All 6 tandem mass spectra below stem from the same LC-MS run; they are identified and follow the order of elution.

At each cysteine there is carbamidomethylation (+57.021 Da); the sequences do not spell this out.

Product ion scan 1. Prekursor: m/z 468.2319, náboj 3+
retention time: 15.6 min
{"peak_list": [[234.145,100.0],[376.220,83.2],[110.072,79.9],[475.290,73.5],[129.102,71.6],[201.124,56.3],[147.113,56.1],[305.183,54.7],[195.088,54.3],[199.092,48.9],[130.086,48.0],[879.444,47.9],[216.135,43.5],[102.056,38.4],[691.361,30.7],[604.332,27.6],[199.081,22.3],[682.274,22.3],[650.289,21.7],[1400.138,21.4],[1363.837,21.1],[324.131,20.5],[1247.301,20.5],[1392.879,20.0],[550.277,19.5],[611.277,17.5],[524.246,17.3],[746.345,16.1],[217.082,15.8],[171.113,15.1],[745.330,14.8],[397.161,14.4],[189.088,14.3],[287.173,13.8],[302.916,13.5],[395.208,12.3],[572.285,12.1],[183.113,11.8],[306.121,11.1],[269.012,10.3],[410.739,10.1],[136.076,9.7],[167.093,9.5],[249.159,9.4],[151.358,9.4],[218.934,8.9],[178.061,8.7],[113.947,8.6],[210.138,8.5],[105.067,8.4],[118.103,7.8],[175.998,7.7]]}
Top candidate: VEGHTSTSEVAASK
Certainty: 99%
Other possibilities: none
Mods: none
Error: +0.2 ppm
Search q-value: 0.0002
Interpreted peaks: 102.06 -> imm E, 110.07 -> imm H, 129.10 -> y1-H2O, 130.09 -> y1-NH3, 147.11 -> y1, 167.09 -> internal GH-CO, 171.11 -> internal VA, 189.09 -> internal TS, 195.09 -> internal GH, 201.12 -> a2, 216.14 -> y2-H2O, 217.08 -> internal SE, 234.15 -> y2, 287.17 -> y3-H2O, 305.18 -> y3, 306.12 -> internal EGH-H2O, 324.13 -> internal EGH, 376.22 -> y4, 475.29 -> y5, 524.25 -> b5, 550.28 -> y11-H2O²⁺, 604.33 -> y6, 611.28 -> b6, 691.36 -> y7, 879.44 -> y9

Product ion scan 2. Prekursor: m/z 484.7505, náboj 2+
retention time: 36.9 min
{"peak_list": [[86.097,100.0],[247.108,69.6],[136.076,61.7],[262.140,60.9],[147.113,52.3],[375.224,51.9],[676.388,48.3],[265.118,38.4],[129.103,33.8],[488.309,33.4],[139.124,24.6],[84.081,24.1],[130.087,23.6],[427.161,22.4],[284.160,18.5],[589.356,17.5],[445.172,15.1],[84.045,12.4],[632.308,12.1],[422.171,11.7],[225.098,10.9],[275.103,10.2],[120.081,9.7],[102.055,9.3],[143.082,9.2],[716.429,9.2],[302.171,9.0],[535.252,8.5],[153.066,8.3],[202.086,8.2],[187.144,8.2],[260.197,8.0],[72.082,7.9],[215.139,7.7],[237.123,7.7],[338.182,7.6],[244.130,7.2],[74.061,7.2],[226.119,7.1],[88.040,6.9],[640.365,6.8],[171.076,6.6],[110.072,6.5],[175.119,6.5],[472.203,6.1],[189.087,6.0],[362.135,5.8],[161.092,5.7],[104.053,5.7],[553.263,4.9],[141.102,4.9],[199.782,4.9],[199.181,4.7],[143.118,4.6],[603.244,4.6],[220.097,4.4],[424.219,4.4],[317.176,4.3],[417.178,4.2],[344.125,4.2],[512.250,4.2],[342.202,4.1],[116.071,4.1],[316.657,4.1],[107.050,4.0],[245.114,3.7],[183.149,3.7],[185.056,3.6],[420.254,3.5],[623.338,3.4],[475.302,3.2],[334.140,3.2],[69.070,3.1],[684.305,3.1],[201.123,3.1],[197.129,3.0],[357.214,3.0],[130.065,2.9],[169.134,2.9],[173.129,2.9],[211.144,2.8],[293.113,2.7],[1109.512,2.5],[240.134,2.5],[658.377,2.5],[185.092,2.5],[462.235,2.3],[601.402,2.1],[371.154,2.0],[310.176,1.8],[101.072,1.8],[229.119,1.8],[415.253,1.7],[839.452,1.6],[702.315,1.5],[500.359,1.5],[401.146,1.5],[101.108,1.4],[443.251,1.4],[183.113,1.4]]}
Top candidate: EYSTILDK
Certainty: 99%
Other possibilities: none
Mods: none
Error: +0.2 ppm
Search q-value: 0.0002
Interpreted peaks: 74.06 -> imm T, 84.05 -> imm E-H2O, 84.08 -> imm K-NH3, 86.10 -> imm L/I, 88.04 -> imm D, 101.11 -> imm K, 102.06 -> a1, 129.10 -> y1-H2O, 130.09 -> y1-NH3, 136.08 -> imm Y, 147.11 -> y1, 161.09 -> internal ST-CO, 171.08 -> internal ST-H2O, 187.14 -> internal TI-CO, 189.09 -> internal ST, 197.13 -> internal TI-H2O, 201.12 -> internal LD-CO, 215.14 -> internal TI, 229.12 -> internal LD, 244.13 -> y2-H2O, 245.11 -> y2-NH3, 262.14 -> y2, 265.12 -> a2, 275.10 -> b2-H2O, 284.16 -> internal STI-H2O, 293.11 -> b2, 302.17 -> internal STI, 342.20 -> internal ILD, 357.21 -> y3-H2O, 362.14 -> b3-H2O, 375.22 -> y3, 415.25 -> internal STIL, 443.25 -> internal TILD, 488.31 -> y4, 589.36 -> y5, 658.38 -> y6-H2O, 676.39 -> y6, 839.45 -> y7

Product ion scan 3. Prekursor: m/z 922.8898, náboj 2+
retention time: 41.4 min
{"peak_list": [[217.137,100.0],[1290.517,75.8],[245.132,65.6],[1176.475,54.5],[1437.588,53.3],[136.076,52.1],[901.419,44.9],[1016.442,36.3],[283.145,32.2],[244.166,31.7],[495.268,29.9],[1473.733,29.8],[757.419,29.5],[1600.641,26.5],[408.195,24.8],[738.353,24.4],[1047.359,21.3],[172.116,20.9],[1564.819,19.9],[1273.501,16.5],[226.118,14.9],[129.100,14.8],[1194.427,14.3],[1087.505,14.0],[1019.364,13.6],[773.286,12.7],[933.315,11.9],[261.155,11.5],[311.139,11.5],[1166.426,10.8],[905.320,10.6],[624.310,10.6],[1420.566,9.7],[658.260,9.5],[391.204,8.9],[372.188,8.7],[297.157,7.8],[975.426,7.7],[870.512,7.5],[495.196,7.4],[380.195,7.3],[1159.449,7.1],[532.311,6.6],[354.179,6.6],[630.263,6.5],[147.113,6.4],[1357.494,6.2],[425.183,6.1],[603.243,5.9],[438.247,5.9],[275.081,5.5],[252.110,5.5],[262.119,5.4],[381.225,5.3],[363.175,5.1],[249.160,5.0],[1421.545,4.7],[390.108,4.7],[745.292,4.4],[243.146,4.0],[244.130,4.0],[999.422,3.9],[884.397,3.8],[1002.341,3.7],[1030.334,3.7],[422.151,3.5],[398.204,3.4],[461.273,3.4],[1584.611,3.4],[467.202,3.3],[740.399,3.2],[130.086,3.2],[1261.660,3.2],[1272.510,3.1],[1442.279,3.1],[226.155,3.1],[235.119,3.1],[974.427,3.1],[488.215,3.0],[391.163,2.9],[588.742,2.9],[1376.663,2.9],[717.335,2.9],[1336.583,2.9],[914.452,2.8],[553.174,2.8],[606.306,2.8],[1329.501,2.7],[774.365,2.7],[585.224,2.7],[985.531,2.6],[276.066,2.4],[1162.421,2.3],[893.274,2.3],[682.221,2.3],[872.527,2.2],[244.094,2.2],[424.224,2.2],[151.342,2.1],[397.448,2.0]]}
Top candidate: MIYFNCDYNEGGHPK
Certainty: 99%
Other possibilities: none
Mods: only the fixed ones
Error: -0.4 ppm
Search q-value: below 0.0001
Interpreted peaks: 130.09 -> y1-NH3, 136.08 -> imm Y, 147.11 -> y1, 217.14 -> a2, 226.16 -> y2-H2O, 235.12 -> internal HP, 244.09 -> internal NE, 244.17 -> y2, 245.13 -> b2, 252.11 -> internal GGH, 262.12 -> internal FN, 275.08 -> internal NC, 276.07 -> internal CD, 283.15 -> internal YF-CO, 311.14 -> internal YF, 381.23 -> y3, 390.11 -> internal NCD, 408.20 -> b3, 422.15 -> internal FNC, 424.22 -> internal IYF, 425.18 -> internal YFN, 438.25 -> y4, 495.27 -> y5, 553.17 -> internal NCDY, 588.74 -> y10²⁺, 606.31 -> y6-H2O, 624.31 -> y6, 738.35 -> y7, 884.40 -> y8-NH3, 901.42 -> y8, 999.42 -> y9-NH3, 1016.44 -> y9, 1159.45 -> y10-NH3, 1176.48 -> y10, 1272.51 -> y11-H2O, 1273.50 -> y11-NH3, 1290.52 -> y11, 1420.57 -> y12-NH3, 1437.59 -> y12, 1600.64 -> y13

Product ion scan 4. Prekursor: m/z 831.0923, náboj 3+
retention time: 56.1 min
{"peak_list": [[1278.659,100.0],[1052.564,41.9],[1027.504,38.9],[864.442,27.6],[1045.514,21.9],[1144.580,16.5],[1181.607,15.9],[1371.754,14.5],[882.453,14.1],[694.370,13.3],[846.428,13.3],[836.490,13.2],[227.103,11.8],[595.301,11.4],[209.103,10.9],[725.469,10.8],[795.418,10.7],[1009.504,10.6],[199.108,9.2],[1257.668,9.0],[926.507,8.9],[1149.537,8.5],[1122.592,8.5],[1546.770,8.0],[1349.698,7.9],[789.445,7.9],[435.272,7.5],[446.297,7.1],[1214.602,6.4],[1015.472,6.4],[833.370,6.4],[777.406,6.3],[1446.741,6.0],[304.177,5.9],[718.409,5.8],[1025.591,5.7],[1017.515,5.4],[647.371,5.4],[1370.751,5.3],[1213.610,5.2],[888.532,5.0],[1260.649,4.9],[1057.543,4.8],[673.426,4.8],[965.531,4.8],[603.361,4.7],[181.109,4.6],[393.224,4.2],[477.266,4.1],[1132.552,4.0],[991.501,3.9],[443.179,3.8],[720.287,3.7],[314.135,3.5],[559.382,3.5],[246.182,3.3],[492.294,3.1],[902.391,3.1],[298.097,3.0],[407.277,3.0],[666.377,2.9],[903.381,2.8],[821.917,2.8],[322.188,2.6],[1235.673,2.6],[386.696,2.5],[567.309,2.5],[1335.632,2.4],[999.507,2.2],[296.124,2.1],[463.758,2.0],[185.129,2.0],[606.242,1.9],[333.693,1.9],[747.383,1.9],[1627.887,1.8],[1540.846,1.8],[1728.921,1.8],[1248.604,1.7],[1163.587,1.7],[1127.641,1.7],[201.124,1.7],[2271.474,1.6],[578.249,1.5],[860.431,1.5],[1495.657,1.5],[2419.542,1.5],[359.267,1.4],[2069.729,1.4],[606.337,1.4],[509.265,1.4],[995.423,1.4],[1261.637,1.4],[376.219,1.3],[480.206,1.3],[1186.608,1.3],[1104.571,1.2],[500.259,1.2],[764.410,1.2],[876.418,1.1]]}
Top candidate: ALLHCVTSYPAPESEYNLSLVK
Certainty: 98%
Other possibilities: none
Mods: only the fixed ones
Error: +3.5 ppm
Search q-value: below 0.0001
Interpreted peaks: 185.13 -> b2, 199.11 -> internal PE-CO, 201.12 -> internal VT, 227.10 -> internal PE, 246.18 -> y2, 296.12 -> internal PES-H2O, 298.10 -> internal HC, 314.14 -> internal PES, 359.27 -> y3, 407.28 -> a4, 435.27 -> b4, 443.18 -> internal PESE, 446.30 -> y4, 559.38 -> y5, 567.31 -> a5, 595.30 -> b5, 606.24 -> internal PESEY, 666.38 -> a6, 673.43 -> y6, 694.37 -> b6, 720.29 -> internal PESEYN, 777.41 -> b7-H2O, 795.42 -> b7, 836.49 -> y7, 864.44 -> b8-H2O, 882.45 -> b8, 965.53 -> y8, 1017.52 -> a9, 1027.50 -> b9-H2O, 1045.51 -> b9, 1052.56 -> y9, 1163.59 -> y10-H2O, 1181.61 -> y10, 1213.61 -> b11, 1260.65 -> y11-H2O, 1261.64 -> y11-NH3, 1278.66 -> y11, 1349.70 -> y12, 1446.74 -> y13
Probable co-eluting peptide: HALAVNSATSGLLLSMHAAGITAGTK, charge 3, m/z 831.45; its peaks: 209.10 -> b2, 322.19 -> b3, 376.22 -> y4, 393.22 -> b4, 477.27 -> y5, 492.29 -> b5, 606.34 -> b6, 647.37 -> y7, 718.41 -> y8, 764.41 -> b8, 789.45 -> y9, 926.51 -> y10, 1009.50 -> b11, 1057.54 -> y11, 1122.59 -> b12, 1144.58 -> y12, 1235.67 -> b13, 1257.67 -> y13, 1370.75 -> y14, 1540.85 -> y16, 1627.89 -> y17

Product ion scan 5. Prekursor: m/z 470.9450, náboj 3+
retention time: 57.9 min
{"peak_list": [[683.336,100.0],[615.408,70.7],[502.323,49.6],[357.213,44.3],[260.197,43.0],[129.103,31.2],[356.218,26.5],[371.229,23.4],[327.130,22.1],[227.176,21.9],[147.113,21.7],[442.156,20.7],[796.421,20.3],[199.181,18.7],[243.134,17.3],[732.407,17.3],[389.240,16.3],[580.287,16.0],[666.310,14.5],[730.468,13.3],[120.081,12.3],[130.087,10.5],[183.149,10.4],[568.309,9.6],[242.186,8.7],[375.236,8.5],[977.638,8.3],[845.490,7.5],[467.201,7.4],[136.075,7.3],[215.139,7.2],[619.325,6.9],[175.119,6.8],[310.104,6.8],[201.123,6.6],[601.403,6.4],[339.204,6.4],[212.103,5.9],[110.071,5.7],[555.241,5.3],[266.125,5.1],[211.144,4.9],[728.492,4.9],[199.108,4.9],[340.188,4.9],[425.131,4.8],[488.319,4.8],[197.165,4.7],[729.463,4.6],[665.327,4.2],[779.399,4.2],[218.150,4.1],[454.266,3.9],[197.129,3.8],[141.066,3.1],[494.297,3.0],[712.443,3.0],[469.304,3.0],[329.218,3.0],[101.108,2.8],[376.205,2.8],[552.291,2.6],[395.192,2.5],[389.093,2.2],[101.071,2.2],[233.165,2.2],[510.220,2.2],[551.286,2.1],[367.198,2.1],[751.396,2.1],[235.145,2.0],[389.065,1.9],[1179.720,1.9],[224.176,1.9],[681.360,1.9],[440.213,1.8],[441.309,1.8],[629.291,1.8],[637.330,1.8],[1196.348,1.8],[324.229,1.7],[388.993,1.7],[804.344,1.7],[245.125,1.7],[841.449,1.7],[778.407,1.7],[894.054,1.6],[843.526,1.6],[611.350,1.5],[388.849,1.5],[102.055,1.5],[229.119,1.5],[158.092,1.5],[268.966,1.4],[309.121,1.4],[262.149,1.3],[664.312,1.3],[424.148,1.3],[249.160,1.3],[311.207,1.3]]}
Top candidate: KIDPNDIILELK
Certainty: 99%
Other possibilities: none
Mods: none
Error: +0.1 ppm
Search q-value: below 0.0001
Interpreted peaks: 101.11 -> a1, 102.06 -> imm E, 129.10 -> y1-H2O, 130.09 -> y1-NH3, 147.11 -> y1, 199.18 -> internal II-CO, 201.12 -> internal ID-CO, 212.10 -> internal PN, 215.14 -> internal LE-CO, 224.18 -> b2-H2O, 227.18 -> internal II, 229.12 -> internal ID, 242.19 -> b2, 243.13 -> internal LE, 260.20 -> y2, 327.13 -> internal DPN, 329.22 -> a3, 339.20 -> b3-H2O, 340.19 -> b3-NH3, 356.22 -> internal ILE, 357.21 -> b3, 371.23 -> y3-H2O, 389.24 -> y3, 440.21 -> internal IDPN, 442.16 -> internal DPND, 454.27 -> b4, 469.30 -> internal IILE, 502.32 -> y4, 551.29 -> b5-NH3, 568.31 -> b5, 615.41 -> y5, 665.33 -> b6-H2O, 666.31 -> b6-NH3, 683.34 -> b6, 728.49 -> y6, 778.41 -> b7-H2O, 779.40 -> b7-NH3, 796.42 -> b7, 843.53 -> y7
Probable co-eluting peptide: HQSNLVQLILSR, charge 3, m/z 469.94; its peaks: 175.12 -> y1, 262.15 -> y2, 266.13 -> b2, 375.24 -> y3, 467.20 -> b4, 488.32 -> y4, 580.29 -> b5, 601.40 -> y5, 729.46 -> y6

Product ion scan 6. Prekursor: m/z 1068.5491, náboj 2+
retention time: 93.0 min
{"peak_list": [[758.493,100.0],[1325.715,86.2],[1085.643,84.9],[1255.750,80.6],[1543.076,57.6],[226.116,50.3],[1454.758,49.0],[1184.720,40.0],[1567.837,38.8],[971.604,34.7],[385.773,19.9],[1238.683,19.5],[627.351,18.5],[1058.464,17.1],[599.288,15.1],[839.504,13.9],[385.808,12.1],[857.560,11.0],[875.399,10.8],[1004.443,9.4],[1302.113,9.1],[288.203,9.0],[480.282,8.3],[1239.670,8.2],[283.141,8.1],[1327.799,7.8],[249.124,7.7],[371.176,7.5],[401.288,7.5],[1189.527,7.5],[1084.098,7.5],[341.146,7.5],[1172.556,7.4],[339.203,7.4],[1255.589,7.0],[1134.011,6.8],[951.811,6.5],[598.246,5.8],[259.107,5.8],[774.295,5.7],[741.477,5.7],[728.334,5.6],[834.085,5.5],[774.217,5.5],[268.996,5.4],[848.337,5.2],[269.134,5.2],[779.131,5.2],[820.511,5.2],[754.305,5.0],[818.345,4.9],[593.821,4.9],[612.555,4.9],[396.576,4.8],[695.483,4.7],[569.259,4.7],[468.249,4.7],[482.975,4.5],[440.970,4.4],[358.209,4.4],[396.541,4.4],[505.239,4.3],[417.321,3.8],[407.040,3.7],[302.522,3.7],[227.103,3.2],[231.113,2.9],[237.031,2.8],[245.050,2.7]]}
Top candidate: DIDPQIESGINDLVFSFVK
Certainty: 90%
Other possibilities: none
Mods: none
Error: +2.3 ppm
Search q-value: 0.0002
Interpreted peaks: 339.20 -> internal PQI, 341.15 -> internal DPQ, 468.25 -> internal PQIE, 480.28 -> y4, 569.26 -> b5, 627.35 -> y5, 839.50 -> y7, 1238.68 -> y11, 1325.72 -> y12, 1454.76 -> y13, 1567.84 -> y14

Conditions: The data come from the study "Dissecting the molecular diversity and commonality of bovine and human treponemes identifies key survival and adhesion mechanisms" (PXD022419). Experimental condition: organism: Treponema phagedenis; material: cell pellet. Digestion: trypsin. Mass spectrometer used: Q Exactive.